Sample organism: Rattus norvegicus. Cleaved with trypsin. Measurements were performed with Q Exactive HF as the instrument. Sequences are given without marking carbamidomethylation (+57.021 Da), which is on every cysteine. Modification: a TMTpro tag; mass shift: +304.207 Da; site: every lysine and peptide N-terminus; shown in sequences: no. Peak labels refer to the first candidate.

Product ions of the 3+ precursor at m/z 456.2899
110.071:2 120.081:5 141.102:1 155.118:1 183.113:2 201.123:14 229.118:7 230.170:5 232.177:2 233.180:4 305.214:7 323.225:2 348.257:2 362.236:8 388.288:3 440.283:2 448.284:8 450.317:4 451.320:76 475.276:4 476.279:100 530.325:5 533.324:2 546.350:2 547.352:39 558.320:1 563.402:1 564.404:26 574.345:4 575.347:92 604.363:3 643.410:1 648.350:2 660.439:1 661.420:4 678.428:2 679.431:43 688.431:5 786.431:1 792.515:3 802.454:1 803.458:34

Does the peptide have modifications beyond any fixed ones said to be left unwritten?
None to report.

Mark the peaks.
| m/z | ion |
|---|---|
| 476.279 | b2 |
| 575.347 | b3 |
| 451.320 | y1 |
| 679.431 | y3 |
| 547.352 | a3 |
| 803.458 | b5 |
| 564.404 | y2 |
| 201.123 | LD-CO internal |
| 448.284 | a2 |
| 362.236 | b1 |
| 305.214 | intact tag |
| 229.118 | LD internal |
| 688.431 | b4 |
| 661.420 | y3-H2O |
| 792.515 | y4 |
| 558.320 | b3-NH3 |
| 786.431 | b5-NH3 |
| 660.439 | a4 |

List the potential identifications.
1. GNVLDIK, probability 0.99

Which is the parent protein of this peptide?
Coronin (Coro2a, A0A0G2QC56), residues 102 to 108; the same sequence is also encoded elsewhere (other genes: 3).